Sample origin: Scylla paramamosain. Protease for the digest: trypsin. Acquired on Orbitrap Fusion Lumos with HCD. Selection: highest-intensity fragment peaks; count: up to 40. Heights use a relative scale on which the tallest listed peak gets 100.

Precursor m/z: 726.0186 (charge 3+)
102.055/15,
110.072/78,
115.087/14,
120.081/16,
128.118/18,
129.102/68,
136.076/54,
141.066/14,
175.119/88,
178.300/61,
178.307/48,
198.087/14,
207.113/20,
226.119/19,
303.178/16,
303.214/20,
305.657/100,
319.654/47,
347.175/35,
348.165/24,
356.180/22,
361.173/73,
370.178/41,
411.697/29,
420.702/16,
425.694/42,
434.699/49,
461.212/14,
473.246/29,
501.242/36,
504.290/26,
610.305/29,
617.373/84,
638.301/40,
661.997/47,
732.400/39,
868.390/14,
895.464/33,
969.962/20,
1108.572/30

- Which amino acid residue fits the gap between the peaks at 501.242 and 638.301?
  Subtraction gives 137.059, which matches the residue mass of histidine (H) (137.059).

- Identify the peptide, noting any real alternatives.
  GTRGEHTEAEGGVYDISNKR
Conf.: high

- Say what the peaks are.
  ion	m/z
y1	175.12
y5	617.37
imm(H)	110.07
b7-H2O²⁺	361.17
imm(Y)	136.08
b8²⁺	434.70
b6²⁺	319.65
b8-H2O²⁺	425.69
b7²⁺	370.18
b6	638.30
y6	732.40
b5	501.24
y7	895.46
y10	1108.57
y11-H2O²⁺	610.31
a5	473.25
y4	504.29
y2	303.21
imm(E)	102.06
b2-H2O	141.07
b9-H2O²⁺	461.21
b8	868.39

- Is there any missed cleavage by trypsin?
  The chain stayed uncut after R3 and K19, which makes 2.

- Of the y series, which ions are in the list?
  y1, y2, y4, y5, y6, y7 and y10.